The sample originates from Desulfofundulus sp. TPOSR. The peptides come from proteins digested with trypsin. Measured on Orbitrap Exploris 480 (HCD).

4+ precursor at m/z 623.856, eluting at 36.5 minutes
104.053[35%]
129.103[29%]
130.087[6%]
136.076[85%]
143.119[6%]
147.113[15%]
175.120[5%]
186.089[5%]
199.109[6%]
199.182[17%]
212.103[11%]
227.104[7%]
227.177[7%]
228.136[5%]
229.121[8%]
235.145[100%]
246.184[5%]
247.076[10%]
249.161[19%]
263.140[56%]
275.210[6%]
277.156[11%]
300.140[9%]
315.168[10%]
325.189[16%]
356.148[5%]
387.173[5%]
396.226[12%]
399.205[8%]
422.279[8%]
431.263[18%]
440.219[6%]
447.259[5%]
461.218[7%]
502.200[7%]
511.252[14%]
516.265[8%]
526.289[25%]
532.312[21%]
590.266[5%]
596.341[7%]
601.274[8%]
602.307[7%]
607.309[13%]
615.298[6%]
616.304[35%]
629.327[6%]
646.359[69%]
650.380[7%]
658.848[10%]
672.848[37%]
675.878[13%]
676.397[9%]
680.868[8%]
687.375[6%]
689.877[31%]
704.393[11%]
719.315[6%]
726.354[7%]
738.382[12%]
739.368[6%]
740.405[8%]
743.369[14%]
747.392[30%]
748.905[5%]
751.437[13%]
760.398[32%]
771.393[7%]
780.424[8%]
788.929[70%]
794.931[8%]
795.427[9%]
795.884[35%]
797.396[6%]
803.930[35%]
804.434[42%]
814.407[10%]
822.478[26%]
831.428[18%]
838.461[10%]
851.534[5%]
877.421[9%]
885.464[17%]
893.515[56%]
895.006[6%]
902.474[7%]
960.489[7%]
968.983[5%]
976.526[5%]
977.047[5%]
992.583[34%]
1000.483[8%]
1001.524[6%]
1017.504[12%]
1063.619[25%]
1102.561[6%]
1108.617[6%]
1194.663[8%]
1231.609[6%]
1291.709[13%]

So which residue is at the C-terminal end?
Arginine (R).

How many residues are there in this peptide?
A total of 21 residues.

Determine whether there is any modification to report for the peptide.
None.

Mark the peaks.
175.12 [y1 +R]; 851.53 [y7]; 1108.62 [y9 +EQ]; 675.88 [y11^2 +EL]; 740.41 [y12^2 +E]; 788.93 [y13^2 +P]; 526.29 [y13^3]; 838.46 [y14^2 +V]; 895.01 [y15^2 +I]; 976.53 [y16^2 +Y]; 227.18 [b2 +LI]; 704.39 [b6]; 780.42 [y13-NH3^2]; 687.38 [b6-NH3]; 199.18 [a2]; 136.08 [imm. Y]

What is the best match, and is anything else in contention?
1) LINSLYIVPEELEQHNLKLAR	0.99
Probably co-isolated: GGKSMEEKLAAEIMDAANNTGGAVK/4 at m/z 623.81, with 147.11 [y1]; 246.18 [y2]; 431.26 [y5]; 461.22 [b5]; 532.31 [y6]; 590.27 [b6]; 646.36 [y7]; 760.40 [y8]; 902.47 [y10]; 960.49 [b9]; 1017.50 [y11]; 1102.56 [b11]; 1231.61 [b12]